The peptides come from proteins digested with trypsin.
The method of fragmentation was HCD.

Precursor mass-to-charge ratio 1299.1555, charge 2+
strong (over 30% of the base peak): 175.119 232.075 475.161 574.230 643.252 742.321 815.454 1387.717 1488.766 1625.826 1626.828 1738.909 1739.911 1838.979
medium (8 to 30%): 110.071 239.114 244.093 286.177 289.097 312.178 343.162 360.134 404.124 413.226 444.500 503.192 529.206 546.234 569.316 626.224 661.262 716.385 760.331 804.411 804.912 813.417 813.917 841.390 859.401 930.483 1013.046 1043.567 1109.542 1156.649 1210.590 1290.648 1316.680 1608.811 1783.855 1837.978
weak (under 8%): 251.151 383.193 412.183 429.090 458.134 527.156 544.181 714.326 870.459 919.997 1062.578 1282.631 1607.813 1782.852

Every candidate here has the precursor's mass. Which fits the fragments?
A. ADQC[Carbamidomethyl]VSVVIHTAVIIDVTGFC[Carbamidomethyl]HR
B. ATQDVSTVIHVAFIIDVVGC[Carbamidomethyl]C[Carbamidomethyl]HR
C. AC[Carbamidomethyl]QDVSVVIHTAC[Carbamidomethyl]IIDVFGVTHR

Best fit: C
Ion types: b and y; matched: 16 for A, 2 for B and 26 for C.

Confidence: 0.99
Peak labels:
immonium H 110.071
y1 175.119
b2 232.075
internal-HT 239.114
internal-QD 244.093
internal-IH 251.151
internal-VSV 286.177
internal-C[Carbamidomethyl]Q 289.097
y2 312.178
internal-QDV 343.162
b3 360.134
internal-C[Carbamidomethyl]QD 404.124
y3 413.226
b4-NH3 458.134
b4 475.161
internal-C[Carbamidomethyl]QDV 503.192
a5 546.234
y5 569.316
b5 574.230
b6-H2O 643.252
b6 661.262
y6 716.385
b7-H2O 742.321
b7 760.331
y14-H2O 2+ 804.411
y14-H2O 2+ 13C 804.912
y14 2+ 813.417
y14 2+ 13C 813.917
y7 815.454
b8-H2O 841.390
b8 859.401
y8 930.483
y9 1043.567
b10 1109.542
y10 1156.649
b11 1210.590
parent-NH3 2+ 1290.648
y11 1316.680
y12 1387.717
y13 1488.766
y14-H2O 1607.813
y14-NH3 1608.811
y14 1625.826
y14 13C 1626.828
y15 1738.909
y15 13C 1739.911
b16 1782.852
b16 13C 1783.855
y16 1837.978
y16 13C 1838.979